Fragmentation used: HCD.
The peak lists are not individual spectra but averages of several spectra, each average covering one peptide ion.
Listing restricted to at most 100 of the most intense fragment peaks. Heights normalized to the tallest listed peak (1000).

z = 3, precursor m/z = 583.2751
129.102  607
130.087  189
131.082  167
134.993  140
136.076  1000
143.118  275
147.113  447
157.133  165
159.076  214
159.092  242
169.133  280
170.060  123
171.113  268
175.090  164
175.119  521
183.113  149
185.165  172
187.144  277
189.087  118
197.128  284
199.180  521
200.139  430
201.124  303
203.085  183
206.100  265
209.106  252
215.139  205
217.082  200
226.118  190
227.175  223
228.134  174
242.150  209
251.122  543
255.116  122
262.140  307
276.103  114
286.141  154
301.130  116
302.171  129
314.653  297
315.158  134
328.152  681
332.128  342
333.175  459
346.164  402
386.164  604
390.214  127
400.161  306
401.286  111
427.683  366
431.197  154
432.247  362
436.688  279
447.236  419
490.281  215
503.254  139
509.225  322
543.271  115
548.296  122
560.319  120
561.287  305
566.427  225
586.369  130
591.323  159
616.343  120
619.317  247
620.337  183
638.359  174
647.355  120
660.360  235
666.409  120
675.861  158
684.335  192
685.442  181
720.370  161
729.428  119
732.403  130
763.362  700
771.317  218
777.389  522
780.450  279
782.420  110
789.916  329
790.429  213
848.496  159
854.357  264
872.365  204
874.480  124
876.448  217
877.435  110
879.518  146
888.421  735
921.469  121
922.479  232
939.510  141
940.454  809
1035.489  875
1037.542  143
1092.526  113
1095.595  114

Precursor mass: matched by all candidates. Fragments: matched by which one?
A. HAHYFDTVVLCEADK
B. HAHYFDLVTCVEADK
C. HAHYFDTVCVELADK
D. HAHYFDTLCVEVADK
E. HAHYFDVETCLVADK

D, peptide HAHYFDTLCVEVADK.

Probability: 99%
What each peak is:
y1-H2O+: 129.102
y1-NH3+: 130.087
Y immonium: 136.076
y1+: 147.113
b2+: 209.106
b4++: 255.116
y2+: 262.140
int VAD: 286.141
b3-H2O+: 328.152
int CVE: 332.128
y3+: 333.175
b3+: 346.164
b6++: 386.164
b7-H2O++: 427.683
int CVEV: 431.197
y4+: 432.247
b7++: 436.688
b4+: 509.225
y5-H2O+: 543.271
y5+: 561.287
y6+: 660.360
y7+: 763.362
b6+: 771.317
b7-H2O+: 854.357
b7+: 872.365
y8+: 876.448
y10+: 1092.526